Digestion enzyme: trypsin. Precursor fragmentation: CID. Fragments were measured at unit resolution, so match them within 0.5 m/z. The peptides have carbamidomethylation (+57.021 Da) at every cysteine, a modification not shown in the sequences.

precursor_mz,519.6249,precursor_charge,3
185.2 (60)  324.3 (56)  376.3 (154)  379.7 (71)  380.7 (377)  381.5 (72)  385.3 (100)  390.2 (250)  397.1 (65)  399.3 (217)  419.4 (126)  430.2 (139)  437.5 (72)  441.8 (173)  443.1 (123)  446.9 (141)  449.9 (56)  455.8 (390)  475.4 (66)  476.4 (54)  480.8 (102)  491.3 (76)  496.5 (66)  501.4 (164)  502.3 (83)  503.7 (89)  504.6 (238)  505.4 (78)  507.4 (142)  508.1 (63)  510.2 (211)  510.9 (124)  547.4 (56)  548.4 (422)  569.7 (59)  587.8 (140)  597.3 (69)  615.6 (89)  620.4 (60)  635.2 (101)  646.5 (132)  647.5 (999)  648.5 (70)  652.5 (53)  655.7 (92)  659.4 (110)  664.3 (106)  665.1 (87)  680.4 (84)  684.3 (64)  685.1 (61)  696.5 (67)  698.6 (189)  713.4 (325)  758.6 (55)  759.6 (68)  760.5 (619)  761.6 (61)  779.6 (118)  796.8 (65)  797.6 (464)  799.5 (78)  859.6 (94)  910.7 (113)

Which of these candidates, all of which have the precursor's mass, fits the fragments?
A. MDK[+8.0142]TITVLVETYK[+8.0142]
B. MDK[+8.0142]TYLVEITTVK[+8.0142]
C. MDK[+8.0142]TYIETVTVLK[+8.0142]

A, i.e. MDK[+8.0142]TITVLVETYK[+8.0142]. b and y ion matches: 21 for A, 16 for B and 11 for C.

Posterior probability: 99%
Peak identities: 324.3 -> y5^2+, 380.7 -> y6^2+, 399.3 -> b7^2+, 419.4 -> y3, 430.2 -> y7^2+, 446.9 -> b8-H2O^2+, 455.8 -> b8^2+, 480.8 -> y8^2+, 496.5 -> b9-H2O^2+, 548.4 -> y4, 587.8 -> y10^2+, 597.3 -> b5, 620.4 -> b11^2+, 647.5 -> y5, 648.5 -> y5 13C, 680.4 -> b6-H2O, 698.6 -> b6, 713.4 -> y12^2+, 760.5 -> y6, 761.6 -> y6 13C, 779.6 -> b7-H2O, 797.6 -> b7, 859.6 -> y7, 910.7 -> b8